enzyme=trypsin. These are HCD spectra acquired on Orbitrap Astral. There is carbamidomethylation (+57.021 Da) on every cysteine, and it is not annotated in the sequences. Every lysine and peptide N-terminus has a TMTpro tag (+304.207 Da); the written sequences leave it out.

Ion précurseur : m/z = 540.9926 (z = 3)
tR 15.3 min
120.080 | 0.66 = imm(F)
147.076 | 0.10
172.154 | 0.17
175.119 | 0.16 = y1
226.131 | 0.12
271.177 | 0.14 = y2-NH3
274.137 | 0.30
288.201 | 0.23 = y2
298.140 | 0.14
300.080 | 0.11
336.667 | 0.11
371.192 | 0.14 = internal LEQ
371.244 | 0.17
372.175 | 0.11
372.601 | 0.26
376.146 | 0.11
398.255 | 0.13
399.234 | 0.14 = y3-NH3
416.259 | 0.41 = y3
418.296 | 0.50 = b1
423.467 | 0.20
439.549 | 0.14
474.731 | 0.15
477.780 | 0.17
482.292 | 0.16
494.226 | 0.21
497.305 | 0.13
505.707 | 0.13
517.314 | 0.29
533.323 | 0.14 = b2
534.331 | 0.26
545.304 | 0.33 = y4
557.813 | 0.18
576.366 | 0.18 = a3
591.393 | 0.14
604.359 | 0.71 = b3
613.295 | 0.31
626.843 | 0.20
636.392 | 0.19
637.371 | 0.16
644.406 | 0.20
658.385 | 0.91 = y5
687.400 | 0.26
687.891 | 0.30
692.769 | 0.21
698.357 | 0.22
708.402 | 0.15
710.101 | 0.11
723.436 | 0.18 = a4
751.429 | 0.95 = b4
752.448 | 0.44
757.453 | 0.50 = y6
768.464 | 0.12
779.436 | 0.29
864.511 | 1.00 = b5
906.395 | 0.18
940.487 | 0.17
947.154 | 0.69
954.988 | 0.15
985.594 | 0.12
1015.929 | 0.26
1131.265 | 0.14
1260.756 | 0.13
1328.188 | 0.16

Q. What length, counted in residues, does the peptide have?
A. Residue count: 11.

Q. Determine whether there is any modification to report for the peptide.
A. No reportable modification.

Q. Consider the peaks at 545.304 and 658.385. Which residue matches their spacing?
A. The spacing of 113.081 matches leucine or isoleucine (L/I), whose residue mass is 113.084.

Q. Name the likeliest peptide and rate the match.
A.
* LDAFLVLEQLR, probability 0.99

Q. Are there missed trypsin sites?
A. The peptide contains none.

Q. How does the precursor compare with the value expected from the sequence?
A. Taking 540.9930 as the calculated m/z, the error equals -0.7 ppm.